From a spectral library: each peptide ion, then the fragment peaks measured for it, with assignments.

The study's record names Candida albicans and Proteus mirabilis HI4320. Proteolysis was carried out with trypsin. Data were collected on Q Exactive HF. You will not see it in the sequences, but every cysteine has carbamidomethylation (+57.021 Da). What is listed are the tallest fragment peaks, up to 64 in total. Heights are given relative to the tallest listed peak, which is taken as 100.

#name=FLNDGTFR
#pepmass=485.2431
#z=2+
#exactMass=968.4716
m/z,intensité,attribution
120.081,100,F immonium
127.086,10,
129.102,29,
130.086,13,
133.043,7,
136.076,39,
141.102,4,
142.086,8,
143.117,6,
147.113,16,
158.092,14,y1-NH3
159.112,13,
171.112,5,
173.128,18,
175.119,38,y1
183.112,8,
186.088,5,
187.107,49,
197.128,4,
201.122,12,
202.086,6,
211.108,6,
215.102,6,
215.139,5,
226.118,5,
228.134,14,
229.119,4,
233.127,4,
233.165,25,a2
240.134,4,
247.108,15,
251.103,9,
254.150,5,
261.124,6,
265.117,7,
267.116,4,
283.141,11,
285.155,4,
288.203,6,
299.171,7,
302.839,6,
305.160,4,y2-NH3
310.178,4,
322.187,5,y2
328.189,5,
345.222,16,
353.220,5,
401.284,12,
407.229,16,
460.251,5,
480.257,26,y4
490.266,6,
516.312,12,
528.312,4,
573.335,17,
595.287,6,y5
672.399,10,
676.344,9,
690.384,10,
692.297,7,y6-NH3
709.324,20,y6
743.441,12,
822.402,5,y7
857.479,11,
$$$$
Assignment confidence: near certain, 99%

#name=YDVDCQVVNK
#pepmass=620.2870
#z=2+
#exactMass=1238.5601
m/z,intensité,attribution
120.081,4,
129.103,23,y1-H2O
130.086,11,y1-NH3
133.043,3,C(cam) immonium
136.062,17,
136.076,100,Y immonium
147.113,15,y1
152.057,51,
153.041,6,
157.133,11,
158.092,8,
169.097,4,
173.128,4,
175.119,33,
176.995,3,
178.064,4,
187.107,11,
200.139,5,
201.124,4,
207.113,6,
209.092,5,
215.102,6,
216.088,9,
226.117,11,
228.134,6,
229.129,4,
233.093,24,
244.129,8,y2-NH3
251.103,29,a2
261.155,22,y2
269.128,12,
276.064,11,
277.093,4,
279.099,27,b2
289.096,15,
295.104,6,
313.115,4,
317.193,6,
332.159,4,
360.226,14,y3
375.134,4,int VDC
380.194,5,
388.166,9,int CQV
404.124,19,int DCQ
417.244,6,
446.235,14,
447.251,4,
459.294,6,y4
475.193,3,
490.244,6,
503.192,16,int VDCQ
530.329,4,
545.302,7,
601.365,10,
602.260,6,
618.215,5,
646.352,11,
702.416,4,
718.371,4,
747.378,6,y6
862.411,6,y7
961.464,4,
998.524,8,
999.529,9,
$$$$
Assignment confidence: near certain, 99%

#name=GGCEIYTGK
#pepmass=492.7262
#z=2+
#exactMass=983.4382
m/z,intensité,attribution
120.081,21,
129.102,67,y1-H2O
130.087,33,y1-NH3
132.077,20,
133.043,85,C(cam) immonium
136.076,52,Y immonium
143.118,46,
145.097,9,
147.113,50,y1
158.093,7,
159.077,15,int TG
166.061,9,
171.113,10,
175.119,24,
182.093,11,
184.072,16,
186.124,17,y2-H2O
197.129,6,
199.072,16,
204.134,79,y2
207.125,12,
215.139,15,int EI-CO
218.060,9,int GC
226.155,6,
235.119,28,
237.122,9,int YT-CO
243.134,12,int EI
244.166,27,
247.084,9,a3
247.112,5,
249.159,8,int IY-CO
256.092,6,
261.156,6,
262.086,18,int CE-CO
262.138,13,
265.119,9,int YT
275.081,26,b3
277.154,6,int IY
287.170,9,y3-H2O
290.081,30,int CE
294.182,13,
305.182,100,y3
307.143,6,
313.115,10,
347.101,7,int GCE
347.172,6,
381.225,5,
403.165,13,int CEI
404.118,6,
422.169,8,
444.294,10,
450.238,14,y4-H2O
468.245,70,y4
475.268,13,
476.251,14,
478.279,19,
543.360,6,
544.255,6,
572.243,6,
581.329,31,y5
692.362,16,y6-H2O
710.371,29,y6
811.414,6,
815.405,18,
$$$$
Assignment confidence: near certain, 99%

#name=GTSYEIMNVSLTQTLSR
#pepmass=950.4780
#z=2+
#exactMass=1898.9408
m/z,intensité,attribution
120.081,26,
122.532,6,
129.066,7,
129.102,20,
136.076,92,Y immonium
141.065,11,b2-H2O
147.113,10,
153.066,7,
159.091,6,
163.150,6,
173.128,8,int SL-CO
175.119,34,y1
185.165,8,
197.128,8,int LT-H2O
201.123,8,int SL
202.084,7,
205.098,9,
210.087,15,
213.160,8,
215.139,11,int LT
223.107,41,int SY-CO
228.098,28,b3-H2O
228.134,9,
230.077,21,
243.888,7,
245.126,12,y2-NH3
251.102,26,int SY
262.150,20,y2
263.105,11,
293.111,30,int YE
308.415,6,
345.156,13,int MNV
362.132,15,int SYE-H2O
363.169,11,
375.235,11,y3
380.145,22,int SYE
391.159,11,b4-H2O
393.136,16,
476.281,18,y4
492.210,9,
503.274,8,
510.221,8,
520.199,14,b5-H2O
604.339,14,y5
705.393,32,y6
818.467,18,y7
887.492,9,y8-H2O
905.505,100,y8
1004.575,32,y9
1101.593,12,y10-NH3
1118.619,61,y10
1120.604,8,
1159.573,8,
1232.599,10,
1249.659,73,y11
1251.643,13,
1362.716,23,
1364.701,9,
1491.745,14,
1492.772,15,
$$$$
Assignment confidence: near certain, 99%

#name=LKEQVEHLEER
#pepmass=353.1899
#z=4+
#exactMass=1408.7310
m/z,intensité,attribution
120.081,46,
122.071,7,
129.066,17,
129.092,6,
129.102,100,
130.087,16,
147.113,18,
158.092,24,y1-NH3
166.061,12,
167.093,10,
169.133,7,
173.128,6,
175.119,73,y1
178.061,6,
180.101,25,
183.113,12,
186.123,6,
187.144,33,
195.088,16,
195.113,8,
201.124,6,
204.134,8,
215.139,9,
217.105,7,y3^2+
221.103,19,
223.156,8,
233.164,10,
235.120,27,
240.097,11,
246.155,15,
249.098,18,
251.150,23,
255.144,10,
258.108,8,
260.196,13,
267.109,14,
278.035,11,
287.135,6,y2-NH3
288.203,7,
294.146,7,
302.822,9,
304.161,40,y2
306.158,29,
334.149,7,
342.174,10,y5^2+
362.183,9,
415.192,7,y3-H2O
419.243,7,
433.202,31,y3
438.213,8,
443.238,21,
444.238,34,
446.272,34,
448.229,7,
477.210,7,
529.310,27,
537.276,10,
546.289,55,y4
557.320,10,
593.303,9,
683.348,22,y5
731.353,8,
812.384,12,y6
911.449,7,y7
$$$$
Assignment confidence: near certain, 99%